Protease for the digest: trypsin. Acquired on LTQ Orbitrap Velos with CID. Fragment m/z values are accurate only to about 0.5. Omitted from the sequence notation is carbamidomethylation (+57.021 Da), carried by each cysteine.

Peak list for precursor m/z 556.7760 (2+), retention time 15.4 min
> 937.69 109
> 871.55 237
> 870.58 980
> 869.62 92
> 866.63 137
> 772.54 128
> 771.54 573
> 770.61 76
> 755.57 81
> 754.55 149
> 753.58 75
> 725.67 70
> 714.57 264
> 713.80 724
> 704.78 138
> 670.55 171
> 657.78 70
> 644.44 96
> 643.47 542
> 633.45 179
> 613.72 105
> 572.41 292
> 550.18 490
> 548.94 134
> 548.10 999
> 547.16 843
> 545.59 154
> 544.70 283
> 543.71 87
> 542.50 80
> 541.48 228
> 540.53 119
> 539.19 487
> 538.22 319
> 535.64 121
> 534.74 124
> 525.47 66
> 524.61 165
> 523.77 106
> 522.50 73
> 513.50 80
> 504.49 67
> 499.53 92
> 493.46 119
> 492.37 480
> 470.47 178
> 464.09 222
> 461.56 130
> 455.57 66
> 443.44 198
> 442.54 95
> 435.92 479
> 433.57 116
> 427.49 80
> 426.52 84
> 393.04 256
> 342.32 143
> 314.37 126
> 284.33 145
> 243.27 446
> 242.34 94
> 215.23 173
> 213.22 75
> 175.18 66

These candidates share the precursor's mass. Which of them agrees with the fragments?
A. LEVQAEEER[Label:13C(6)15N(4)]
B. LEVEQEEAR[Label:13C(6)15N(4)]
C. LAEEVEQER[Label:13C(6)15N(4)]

(A)

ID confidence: 0.99
Peak labels:
- 215.23: a2
- 243.27: b2
- 314.37: y2 or a3
- 342.32: b3
- 435.92: y7++
- 443.44: y3
- 470.47: b4
- 513.50: a5
- 541.48: b5
- 542.50: b5 isotope
- 548.10: prec-H2O++
- 572.41: y4
- 643.47: y5
- 644.44: y5 isotope
- 670.55: b6
- 753.58: y6-H2O
- 771.54: y6
- 772.54: y6 isotope
- 870.58: y7
- 871.55: y7 isotope